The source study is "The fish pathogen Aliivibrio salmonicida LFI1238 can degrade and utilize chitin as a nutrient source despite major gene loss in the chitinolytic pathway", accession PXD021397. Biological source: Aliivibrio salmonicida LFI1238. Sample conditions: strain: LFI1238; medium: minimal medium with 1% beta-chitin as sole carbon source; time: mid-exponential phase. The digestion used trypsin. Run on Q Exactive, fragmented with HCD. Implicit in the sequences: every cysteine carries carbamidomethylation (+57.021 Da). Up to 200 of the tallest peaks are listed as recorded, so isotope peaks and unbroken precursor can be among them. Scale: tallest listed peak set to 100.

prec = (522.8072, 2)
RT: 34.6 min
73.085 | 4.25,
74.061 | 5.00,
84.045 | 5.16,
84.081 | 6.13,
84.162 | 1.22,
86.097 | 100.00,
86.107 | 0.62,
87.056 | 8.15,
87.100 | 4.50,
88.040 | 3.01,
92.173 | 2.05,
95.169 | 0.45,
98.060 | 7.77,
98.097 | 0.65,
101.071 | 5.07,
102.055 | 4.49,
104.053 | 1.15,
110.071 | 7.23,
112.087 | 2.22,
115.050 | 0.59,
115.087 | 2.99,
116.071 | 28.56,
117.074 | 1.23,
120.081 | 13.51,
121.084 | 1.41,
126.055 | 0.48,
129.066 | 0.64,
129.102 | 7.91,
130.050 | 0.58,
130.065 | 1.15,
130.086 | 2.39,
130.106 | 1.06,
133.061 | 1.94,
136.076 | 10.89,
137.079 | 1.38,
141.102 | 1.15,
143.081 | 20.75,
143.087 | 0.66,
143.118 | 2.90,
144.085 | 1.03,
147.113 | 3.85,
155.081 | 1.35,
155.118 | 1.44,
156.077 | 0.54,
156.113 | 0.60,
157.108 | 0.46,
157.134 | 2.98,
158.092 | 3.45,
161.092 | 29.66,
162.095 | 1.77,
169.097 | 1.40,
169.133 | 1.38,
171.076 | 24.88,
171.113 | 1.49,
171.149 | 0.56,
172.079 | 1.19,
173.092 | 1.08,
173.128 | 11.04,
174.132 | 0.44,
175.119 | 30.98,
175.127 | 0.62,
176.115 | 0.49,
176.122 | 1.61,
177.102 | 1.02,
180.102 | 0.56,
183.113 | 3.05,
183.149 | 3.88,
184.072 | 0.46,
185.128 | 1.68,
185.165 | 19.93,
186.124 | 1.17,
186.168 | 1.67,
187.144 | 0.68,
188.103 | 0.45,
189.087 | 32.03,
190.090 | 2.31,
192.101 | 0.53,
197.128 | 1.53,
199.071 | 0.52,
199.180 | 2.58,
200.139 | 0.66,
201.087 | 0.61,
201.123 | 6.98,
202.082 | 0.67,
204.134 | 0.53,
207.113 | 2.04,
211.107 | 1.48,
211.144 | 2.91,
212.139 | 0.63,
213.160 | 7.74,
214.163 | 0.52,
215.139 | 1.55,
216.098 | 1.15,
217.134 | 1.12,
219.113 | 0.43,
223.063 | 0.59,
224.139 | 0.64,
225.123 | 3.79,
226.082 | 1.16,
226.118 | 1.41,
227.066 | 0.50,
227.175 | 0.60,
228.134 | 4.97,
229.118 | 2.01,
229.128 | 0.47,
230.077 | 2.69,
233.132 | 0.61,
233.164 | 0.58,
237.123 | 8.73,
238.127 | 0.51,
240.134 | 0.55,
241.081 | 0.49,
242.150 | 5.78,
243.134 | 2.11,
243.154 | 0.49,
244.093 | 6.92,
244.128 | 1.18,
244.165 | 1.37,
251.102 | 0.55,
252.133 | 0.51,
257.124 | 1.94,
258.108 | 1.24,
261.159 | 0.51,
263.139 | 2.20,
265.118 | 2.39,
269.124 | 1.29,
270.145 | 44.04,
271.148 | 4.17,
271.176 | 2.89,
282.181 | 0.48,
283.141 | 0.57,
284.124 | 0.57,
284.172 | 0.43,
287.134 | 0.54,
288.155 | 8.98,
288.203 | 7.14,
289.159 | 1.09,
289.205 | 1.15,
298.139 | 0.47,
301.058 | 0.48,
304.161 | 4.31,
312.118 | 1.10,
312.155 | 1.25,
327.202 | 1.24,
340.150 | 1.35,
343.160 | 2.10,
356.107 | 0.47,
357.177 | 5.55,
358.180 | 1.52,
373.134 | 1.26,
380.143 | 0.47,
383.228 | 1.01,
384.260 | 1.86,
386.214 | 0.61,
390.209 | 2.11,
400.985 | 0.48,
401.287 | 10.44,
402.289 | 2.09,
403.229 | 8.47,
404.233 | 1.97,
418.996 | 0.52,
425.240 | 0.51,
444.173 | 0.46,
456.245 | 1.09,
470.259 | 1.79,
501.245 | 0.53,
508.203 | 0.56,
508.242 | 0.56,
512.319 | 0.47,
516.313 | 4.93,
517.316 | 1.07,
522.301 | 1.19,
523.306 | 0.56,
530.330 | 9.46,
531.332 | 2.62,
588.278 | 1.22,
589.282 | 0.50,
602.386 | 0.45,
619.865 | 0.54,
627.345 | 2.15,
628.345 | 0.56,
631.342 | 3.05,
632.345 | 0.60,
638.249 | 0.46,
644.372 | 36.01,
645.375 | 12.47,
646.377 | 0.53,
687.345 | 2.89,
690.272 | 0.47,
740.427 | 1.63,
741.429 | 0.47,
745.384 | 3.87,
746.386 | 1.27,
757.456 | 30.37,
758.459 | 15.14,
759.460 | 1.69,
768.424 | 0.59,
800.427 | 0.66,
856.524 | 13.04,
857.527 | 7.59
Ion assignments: 175.119 [y1 +R], 288.203 [y2 +L], 242.150 [b2 +QL], 357.177 [b3 +D], 470.259 [b4 +I], 157.108 [y1-18], 158.092 [y1-17], 271.176 [y2-17], 224.139 [b2-18], 225.123 [b2-17], 340.150 [b3-17], 101.071 [a1], 270.145 [internal-SIS-18], 288.155 [internal-SIS], 84.045 [imm. Q-17], 86.097 [imm. L/I], 88.040 [imm. D], 112.087 [imm. R-17], 87.100 [imm. L/I M+1], 176.122 [y1 M+1], 243.154 [b2 M+1], 271.148 [internal-SIS-18 M+1], 289.159 [internal-SIS M+1], 289.205 [y2 M+1], 358.180 [b3 M+1]
Proposed peptides:
* QLDISISLR [leaning, 70%]
Precursor neutral mass: 1043.600 Da
Further peaks fit a co-eluting peptide: TYDQEAINDLVER (3+, m/z 522.59): 265.118 [b2], 304.161 [y2], 380.143 [b3], 403.229 [y3], 508.203 [b4], 516.313 [y4], 631.342 [y5], 745.384 [y6]